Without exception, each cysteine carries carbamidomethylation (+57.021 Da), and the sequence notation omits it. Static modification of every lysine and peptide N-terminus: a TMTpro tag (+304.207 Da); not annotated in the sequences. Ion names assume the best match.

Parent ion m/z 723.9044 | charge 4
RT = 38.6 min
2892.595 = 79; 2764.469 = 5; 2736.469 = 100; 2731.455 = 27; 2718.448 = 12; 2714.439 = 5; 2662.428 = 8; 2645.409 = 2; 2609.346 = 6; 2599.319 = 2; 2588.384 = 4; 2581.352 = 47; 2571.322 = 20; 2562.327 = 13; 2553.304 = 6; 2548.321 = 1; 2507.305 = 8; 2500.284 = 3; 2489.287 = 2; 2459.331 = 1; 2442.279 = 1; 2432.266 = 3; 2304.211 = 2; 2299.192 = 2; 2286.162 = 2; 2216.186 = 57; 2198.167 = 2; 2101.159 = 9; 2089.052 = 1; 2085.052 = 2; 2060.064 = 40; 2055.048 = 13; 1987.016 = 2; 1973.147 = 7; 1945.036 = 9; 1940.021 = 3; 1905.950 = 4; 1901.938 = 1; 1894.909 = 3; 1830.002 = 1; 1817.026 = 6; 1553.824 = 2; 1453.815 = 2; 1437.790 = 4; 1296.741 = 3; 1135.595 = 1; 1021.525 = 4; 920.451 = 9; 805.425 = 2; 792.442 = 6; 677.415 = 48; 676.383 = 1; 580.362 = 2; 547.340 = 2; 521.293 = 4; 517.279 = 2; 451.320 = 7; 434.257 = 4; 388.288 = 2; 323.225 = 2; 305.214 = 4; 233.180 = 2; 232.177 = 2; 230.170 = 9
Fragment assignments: y1 451.320, y2 580.362, y3 677.415, y4 792.442, y7 1453.815, y9 1973.147, y13 2459.331, b1 434.257, b2 547.340, b3 676.383, b4 805.425, b5 920.451, b8 1553.824, b10 2101.159, b11 2216.186, b13 2442.279, b11-H2O 2198.167, precursor 2892.595, cleaved tag 305.214
Interpretation: ELEEDSKNKDDPEK
How sure: 99%
Molecular formula: C100[13C]28H210N22[15N]8O43; Bond coverage: 11 of 13; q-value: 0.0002; Source protein: Golgin B1 (Golgb1, G3V6A8); Order not fixed by the main ion series: S6-K7, K9-D10

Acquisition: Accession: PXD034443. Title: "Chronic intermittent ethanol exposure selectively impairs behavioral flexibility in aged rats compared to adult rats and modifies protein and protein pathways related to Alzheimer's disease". Sample origin: Rattus norvegicus. Conditions of this sample: material: hippocampus; time: young adult (8 weeks old at start); tmt mix: ethanol gavage and water gavage rats; fraction: 17. Digestion was done with trypsin. Instrument used: Q Exactive HF.